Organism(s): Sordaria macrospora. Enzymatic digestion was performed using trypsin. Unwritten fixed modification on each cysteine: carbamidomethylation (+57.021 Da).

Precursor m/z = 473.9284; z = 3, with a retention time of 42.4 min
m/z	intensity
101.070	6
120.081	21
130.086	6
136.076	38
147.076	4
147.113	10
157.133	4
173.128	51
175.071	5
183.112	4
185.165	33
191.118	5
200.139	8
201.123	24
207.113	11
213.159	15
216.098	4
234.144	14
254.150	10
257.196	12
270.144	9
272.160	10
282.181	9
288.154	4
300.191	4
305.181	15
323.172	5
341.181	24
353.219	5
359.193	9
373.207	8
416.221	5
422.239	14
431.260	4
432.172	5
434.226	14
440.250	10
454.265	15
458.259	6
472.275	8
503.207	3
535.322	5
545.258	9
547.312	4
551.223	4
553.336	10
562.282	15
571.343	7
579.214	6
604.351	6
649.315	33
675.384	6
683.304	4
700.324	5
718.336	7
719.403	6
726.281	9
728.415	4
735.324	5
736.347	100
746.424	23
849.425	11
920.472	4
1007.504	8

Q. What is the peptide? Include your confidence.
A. IVSLSAISSQEASK
Confidence: 99%

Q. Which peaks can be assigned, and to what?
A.
101.070 immonium Q
130.086 y1-NH3
147.076 internal SS-CO
147.113 y1
173.128 internal SL-CO
175.071 internal SS
183.112 internal SL-H2O
185.165 a2
201.123 internal SL
213.159 b2
216.098 internal SQ
234.144 y2
254.150 internal LSA-H2O
272.160 internal LSA
282.181 b3-H2O
288.154 y3-NH3
300.191 b3
305.181 y3
359.193 internal SLSA
432.172 internal SSQE
434.226 y4
545.258 y5-NH3
553.336 b6-H2O
562.282 y5
571.343 b6
649.315 y6
718.336 y7-H2O
736.347 y7
849.425 y8
920.472 y9
1007.504 y10

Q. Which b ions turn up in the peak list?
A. b2, b3 and b6.